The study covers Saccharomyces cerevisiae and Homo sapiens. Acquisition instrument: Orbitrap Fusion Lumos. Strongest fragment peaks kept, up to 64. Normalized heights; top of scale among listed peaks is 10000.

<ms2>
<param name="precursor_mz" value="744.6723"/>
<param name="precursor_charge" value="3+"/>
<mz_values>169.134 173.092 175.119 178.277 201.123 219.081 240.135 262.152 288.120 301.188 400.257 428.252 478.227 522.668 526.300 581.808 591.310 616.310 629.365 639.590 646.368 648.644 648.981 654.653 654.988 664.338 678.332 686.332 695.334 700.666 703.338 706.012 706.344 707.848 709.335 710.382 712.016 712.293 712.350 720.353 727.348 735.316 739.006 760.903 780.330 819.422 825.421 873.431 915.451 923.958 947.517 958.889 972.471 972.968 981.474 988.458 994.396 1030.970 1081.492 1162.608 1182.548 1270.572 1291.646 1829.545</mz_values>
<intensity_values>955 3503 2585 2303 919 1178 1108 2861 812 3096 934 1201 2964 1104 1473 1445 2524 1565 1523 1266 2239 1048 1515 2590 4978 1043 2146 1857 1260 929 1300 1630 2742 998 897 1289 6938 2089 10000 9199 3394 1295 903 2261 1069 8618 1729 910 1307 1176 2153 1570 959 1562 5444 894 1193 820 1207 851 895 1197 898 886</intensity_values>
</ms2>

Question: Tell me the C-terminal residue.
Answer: Residue: arginine (R).

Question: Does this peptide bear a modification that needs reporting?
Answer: Yes: phosphorylation on S4.

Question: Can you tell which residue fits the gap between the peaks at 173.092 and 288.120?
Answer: Gap: 115.028 | Match: aspartate (D) | Residue mass: 115.027

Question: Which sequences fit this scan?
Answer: TADS[Phospho]QETKESQKVELSESR 0.98

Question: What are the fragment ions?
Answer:
  173.092 b2
  175.119 y1
  201.123 int. LS
  262.152 y2
  288.120 b3
  478.227 y4
  581.808 y10^2
  591.310 y5
  707.848 b13-H3PO4^2
  710.382 y12^2
  712.016 precursor-H3PO4^3
  712.350 precursor-H3PO4^3 iso1
  720.353 y6
  760.903 y13^2
  819.422 y7
  825.421 y14^2
  923.958 y16-H3PO4^2
  947.517 y8
  981.474 y17-H3PO4^2
  1162.608 y10
  1291.646 y11

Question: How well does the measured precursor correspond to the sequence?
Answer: By calculation the m/z is 744.6724, which means an error of -0.2 ppm.

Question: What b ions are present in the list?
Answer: b2 and b3.

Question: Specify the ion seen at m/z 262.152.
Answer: m/z 262.152 is y2: the last 2 residues (SR), charge 1+.